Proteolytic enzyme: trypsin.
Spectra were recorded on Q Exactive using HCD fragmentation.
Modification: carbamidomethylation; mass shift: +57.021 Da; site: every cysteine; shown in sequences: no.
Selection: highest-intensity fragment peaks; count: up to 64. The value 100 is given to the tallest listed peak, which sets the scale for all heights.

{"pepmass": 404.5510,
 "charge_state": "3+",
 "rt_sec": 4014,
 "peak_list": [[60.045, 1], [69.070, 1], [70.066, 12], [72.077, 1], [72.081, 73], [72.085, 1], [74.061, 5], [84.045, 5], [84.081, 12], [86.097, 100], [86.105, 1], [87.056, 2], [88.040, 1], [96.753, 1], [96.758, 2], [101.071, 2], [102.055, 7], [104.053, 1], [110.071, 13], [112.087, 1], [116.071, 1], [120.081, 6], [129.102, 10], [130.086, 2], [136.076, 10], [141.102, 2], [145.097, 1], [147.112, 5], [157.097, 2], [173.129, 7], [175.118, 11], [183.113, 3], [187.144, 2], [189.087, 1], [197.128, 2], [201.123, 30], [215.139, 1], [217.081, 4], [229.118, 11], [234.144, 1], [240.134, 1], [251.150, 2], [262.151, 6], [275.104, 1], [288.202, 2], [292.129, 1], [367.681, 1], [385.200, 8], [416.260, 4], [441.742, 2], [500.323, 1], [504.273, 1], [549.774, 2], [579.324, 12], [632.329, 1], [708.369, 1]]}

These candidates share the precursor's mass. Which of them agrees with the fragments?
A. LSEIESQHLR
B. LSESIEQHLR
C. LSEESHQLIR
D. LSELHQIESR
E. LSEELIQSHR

The answer is D.

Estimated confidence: firm
Interpreted peaks: y1 = 175.118; y2 = 262.151; y4 = 504.273; y5 = 632.329; y6++ = 385.200; y7++ = 441.742; y9++ = 549.774; b2 = 201.123; b6 = 708.369; b2-H2O = 183.113; a2 = 173.129; SE-CO internal = 189.087; SE internal = 217.081; LH internal = 251.150; Imm-S = 60.045; Imm-E-H2O = 84.045; Imm-L/I = 86.097; Imm-Q = 101.071; Imm-E = 102.055; Imm-H = 110.071; Imm-R-NH3 = 112.087